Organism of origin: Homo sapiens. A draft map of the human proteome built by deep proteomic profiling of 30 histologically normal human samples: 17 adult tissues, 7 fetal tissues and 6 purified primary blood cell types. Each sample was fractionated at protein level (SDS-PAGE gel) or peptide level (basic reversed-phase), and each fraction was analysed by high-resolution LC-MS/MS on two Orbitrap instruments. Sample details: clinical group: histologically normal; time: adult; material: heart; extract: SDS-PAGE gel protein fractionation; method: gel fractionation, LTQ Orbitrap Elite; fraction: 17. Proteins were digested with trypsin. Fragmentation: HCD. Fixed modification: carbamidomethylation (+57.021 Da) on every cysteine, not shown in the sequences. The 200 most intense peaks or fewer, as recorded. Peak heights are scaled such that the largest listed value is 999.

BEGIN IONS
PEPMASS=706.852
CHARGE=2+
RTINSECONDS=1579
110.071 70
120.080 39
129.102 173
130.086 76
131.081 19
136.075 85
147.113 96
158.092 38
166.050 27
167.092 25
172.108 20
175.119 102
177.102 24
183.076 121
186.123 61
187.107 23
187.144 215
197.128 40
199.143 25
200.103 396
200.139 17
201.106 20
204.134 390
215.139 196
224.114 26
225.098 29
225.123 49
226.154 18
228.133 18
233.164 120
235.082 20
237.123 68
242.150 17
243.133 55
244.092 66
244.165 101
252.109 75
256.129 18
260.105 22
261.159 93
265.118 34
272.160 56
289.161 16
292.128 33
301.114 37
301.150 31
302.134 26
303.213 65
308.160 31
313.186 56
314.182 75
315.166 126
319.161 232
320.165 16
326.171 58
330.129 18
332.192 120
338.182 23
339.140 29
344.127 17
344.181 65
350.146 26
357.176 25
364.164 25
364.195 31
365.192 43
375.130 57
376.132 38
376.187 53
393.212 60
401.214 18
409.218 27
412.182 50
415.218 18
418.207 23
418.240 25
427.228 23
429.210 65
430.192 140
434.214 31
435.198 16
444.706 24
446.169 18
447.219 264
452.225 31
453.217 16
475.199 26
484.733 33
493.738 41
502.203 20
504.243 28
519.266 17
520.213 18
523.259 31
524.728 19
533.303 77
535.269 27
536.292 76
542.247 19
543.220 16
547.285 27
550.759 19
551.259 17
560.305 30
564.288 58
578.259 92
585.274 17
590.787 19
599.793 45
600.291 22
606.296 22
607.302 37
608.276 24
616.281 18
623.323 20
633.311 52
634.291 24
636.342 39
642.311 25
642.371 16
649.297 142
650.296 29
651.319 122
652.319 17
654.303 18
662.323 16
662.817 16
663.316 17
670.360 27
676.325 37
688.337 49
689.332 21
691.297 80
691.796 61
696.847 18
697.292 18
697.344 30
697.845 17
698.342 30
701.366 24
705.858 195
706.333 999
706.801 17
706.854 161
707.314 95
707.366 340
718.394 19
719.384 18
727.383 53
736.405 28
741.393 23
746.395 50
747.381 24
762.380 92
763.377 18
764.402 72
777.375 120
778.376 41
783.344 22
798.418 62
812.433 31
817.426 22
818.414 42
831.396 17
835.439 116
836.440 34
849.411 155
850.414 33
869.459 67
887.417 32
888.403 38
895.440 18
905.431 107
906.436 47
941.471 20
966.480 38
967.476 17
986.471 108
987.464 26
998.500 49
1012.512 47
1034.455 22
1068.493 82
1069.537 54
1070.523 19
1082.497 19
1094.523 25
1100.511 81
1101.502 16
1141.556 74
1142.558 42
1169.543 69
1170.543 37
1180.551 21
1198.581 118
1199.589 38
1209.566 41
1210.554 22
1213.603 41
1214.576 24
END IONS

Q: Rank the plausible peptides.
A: AQINHSIAMQN[Deamidated]GK, 99%

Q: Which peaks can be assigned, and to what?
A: 110.071 (immonium H), 129.102 (y1-H2O), 130.086 (y1-NH3), 147.113 (y1), 172.108 (a2), 183.076 (b2-NH3), 186.123 (y2-H2O), 187.107 (y2-NH3), 200.103 (b2), 200.139 (int IN-CO), 201.106 (b2 isotope), 204.134 (y2), 224.114 (int NH-CO), 225.098 (int HS), 228.133 (int IN), 242.150 (int QI), 244.092 (int QN[Deamidated]), 252.109 (int NH), 260.105 (int MQ), 272.160 (int SIA), 301.114 (int QN[Deamidated]G), 301.150 (y3-H2O), 302.134 (y3-NH3), 313.186 (b3), 319.161 (y3), 320.165 (y3 isotope), 338.182 (int HSI), 339.140 (int NHS), 365.192 (int INH), 375.130 (int MQN[Deamidated]), 409.218 (b4-H2O), 427.228 (b4), 429.210 (y4-H2O), 430.192 (y4-NH3), 446.169 (int AMQN[Deamidated]), 447.219 (y4), 452.225 (int INHS), 484.733 (y9-H2O^2+), 493.738 (y9^2+), 536.292 (a5), 542.247 (y10-NH3^2+), 550.759 (y10^2+), 551.259 (y10^2+ isotope), 564.288 (b5), 578.259 (y5), 607.302 (y11^2+), 623.323 (a6), 633.311 (b6-H2O), 634.291 (b6-NH3), 649.297 (y6), 650.296 (y6 isotope), 651.319 (b6), 652.319 (b6 isotope), 662.323 (y12-H2O^2+), 698.342 (precursor-NH3^2+), 706.854 (precursor^2+), 736.405 (a7), 746.395 (b7-H2O), 747.381 (b7-NH3), 762.380 (y7), 763.377 (y7 isotope), 764.402 (b7), 817.426 (b8-H2O), 818.414 (b8-NH3), 831.396 (y8-H2O), 835.439 (b8), 836.440 (b8 isotope), 849.411 (y8), 850.414 (y8 isotope), 966.480 (b9), 967.476 (b9 isotope), 986.471 (y9), 1082.497 (y10-H2O), 1100.511 (y10), 1209.566 (b11), 1213.603 (y11)

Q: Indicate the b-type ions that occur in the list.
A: b2, b3, b4, b5, b6, b7, b8, b9 and b11.